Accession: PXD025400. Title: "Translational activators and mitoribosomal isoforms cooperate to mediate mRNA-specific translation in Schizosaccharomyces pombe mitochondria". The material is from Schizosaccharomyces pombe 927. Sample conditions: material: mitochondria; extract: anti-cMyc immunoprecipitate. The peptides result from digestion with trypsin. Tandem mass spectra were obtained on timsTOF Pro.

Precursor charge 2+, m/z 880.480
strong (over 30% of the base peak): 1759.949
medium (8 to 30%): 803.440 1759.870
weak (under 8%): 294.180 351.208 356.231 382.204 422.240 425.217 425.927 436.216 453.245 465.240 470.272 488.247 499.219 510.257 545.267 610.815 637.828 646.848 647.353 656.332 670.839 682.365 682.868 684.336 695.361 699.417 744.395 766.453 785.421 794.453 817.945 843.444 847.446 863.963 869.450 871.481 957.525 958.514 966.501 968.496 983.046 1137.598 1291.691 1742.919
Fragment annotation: y2 = 294.18; y3 = 351.21; b3 = 356.23; y4 = 422.24; b4-NH3 = 453.25; b4 = 470.27; a7 = 766.45; b7 = 794.45; y8 = 803.44; precursor-H2O++ = 871.48; b8 = 957.53; y9 = 966.50; precursor = 1759.95
Ranking:
  KQVNPNIYPGNIAGFK (confidence 0.90)
Elemental formula: C81H126N22O22
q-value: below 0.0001
From protein: Probable mitochondrial phosphate carrier protein (SPBC1703.13c, Q9P7V8)
Protein positions: 51-66